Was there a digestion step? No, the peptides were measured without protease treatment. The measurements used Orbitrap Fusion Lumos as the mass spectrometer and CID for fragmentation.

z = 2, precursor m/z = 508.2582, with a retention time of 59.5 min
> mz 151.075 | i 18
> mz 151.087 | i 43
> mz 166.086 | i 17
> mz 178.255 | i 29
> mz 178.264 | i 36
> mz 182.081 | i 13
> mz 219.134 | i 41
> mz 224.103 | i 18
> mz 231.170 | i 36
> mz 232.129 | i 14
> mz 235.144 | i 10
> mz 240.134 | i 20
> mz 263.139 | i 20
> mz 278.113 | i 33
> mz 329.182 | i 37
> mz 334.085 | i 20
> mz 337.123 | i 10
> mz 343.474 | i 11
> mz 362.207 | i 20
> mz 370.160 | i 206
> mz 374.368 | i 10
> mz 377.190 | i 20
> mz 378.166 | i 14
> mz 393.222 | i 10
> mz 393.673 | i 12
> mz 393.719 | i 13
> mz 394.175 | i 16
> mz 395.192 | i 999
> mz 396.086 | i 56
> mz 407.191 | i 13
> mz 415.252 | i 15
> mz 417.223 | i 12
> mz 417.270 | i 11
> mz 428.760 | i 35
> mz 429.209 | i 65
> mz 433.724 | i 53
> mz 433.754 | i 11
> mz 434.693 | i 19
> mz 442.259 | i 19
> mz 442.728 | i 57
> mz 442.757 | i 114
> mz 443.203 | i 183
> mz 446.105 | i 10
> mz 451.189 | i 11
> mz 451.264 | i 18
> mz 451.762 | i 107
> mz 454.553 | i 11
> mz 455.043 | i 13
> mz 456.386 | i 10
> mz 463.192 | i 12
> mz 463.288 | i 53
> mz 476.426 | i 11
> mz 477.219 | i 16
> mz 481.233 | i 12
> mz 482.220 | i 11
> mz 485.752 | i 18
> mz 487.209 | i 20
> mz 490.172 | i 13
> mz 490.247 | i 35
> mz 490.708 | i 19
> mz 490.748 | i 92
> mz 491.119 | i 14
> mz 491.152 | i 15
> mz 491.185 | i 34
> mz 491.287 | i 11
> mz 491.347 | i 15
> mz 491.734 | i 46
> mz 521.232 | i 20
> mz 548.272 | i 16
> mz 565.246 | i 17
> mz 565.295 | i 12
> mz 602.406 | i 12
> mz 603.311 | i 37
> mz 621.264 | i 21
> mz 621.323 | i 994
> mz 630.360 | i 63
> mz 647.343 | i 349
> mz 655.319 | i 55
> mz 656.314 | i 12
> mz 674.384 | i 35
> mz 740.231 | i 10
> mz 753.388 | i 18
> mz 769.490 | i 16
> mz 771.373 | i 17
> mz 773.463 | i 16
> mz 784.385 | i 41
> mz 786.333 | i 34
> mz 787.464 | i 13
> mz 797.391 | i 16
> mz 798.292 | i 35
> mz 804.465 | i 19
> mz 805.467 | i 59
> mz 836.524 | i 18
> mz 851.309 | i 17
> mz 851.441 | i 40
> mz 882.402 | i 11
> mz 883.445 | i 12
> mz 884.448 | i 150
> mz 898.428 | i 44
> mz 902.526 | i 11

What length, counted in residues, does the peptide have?
Number of residues: 9.

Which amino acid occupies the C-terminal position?
Valine (V)

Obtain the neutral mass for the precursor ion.
Applying (m/z − 1.00728) × 2 yields 1014.502 Da.

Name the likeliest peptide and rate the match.
VYTSGIYNV
Confidence: confident

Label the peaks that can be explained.
395.192 → y3
621.323 → b6
898.428 → b8
784.385 → b7
603.311 → b6-H2O
278.113 → int. YN
263.139 → b2
548.272 → y5-NH3
378.166 → y3-NH3
232.129 → y2
565.295 → y5
235.144 → a2

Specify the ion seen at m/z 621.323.
Ion: b6. m/z: 621.323. Corresponds to the first 6 residues (VYTSGI), charge 1+.